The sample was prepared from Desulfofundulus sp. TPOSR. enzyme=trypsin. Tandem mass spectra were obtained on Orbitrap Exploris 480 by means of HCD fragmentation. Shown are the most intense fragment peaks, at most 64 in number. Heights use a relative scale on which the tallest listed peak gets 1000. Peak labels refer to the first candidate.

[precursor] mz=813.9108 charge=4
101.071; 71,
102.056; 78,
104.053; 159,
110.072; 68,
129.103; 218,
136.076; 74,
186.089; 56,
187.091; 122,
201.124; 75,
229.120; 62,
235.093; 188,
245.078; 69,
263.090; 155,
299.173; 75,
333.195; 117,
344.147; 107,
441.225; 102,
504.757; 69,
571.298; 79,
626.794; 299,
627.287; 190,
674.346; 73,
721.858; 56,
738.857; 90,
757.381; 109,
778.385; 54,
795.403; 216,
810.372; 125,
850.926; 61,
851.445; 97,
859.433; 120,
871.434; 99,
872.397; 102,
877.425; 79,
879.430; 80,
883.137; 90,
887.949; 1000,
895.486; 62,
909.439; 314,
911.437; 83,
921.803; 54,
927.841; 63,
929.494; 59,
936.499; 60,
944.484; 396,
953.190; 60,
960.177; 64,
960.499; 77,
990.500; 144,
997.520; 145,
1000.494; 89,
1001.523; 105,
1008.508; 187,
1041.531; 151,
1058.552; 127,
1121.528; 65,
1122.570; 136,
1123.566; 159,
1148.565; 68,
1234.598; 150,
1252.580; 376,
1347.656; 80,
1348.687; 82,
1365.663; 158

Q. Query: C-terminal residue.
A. Lysine, written K.

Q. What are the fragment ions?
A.
333.20 → y2+
571.30 → y4+
872.40 → y7+
1000.49 → y8+
1234.60 → y10+
674.35 → y11++
738.86 → y12++
795.40 → y13++
859.43 → y14++
887.95 → y15++
944.48 → y16++
1058.55 → y18++
997.52 → y25+++
263.09 → b2+
810.37 → b6+
909.44 → b7+
1008.51 → b8+
504.76 → b8++
1252.58 → b10+
626.79 → b10++
1365.66 → b11+
129.10 → y1-H2O+
850.93 → y14-NH3++
879.43 → y15-NH3++
245.08 → b2-H2O+
990.50 → b8-H2O+
1001.52 → b17-NH3++
235.09 → a2+
186.09 → int GQ
201.12 → int LS
229.12 → int ID
299.17 → int LGQ
344.15 → int VED
101.07 → Q immonium
102.06 → E immonium
104.05 → M immonium
110.07 → H immonium
136.08 → Y immonium

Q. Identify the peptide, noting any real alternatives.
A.
#1 MMIDRYVVEDLLGQLELSFKDGETHWK (high)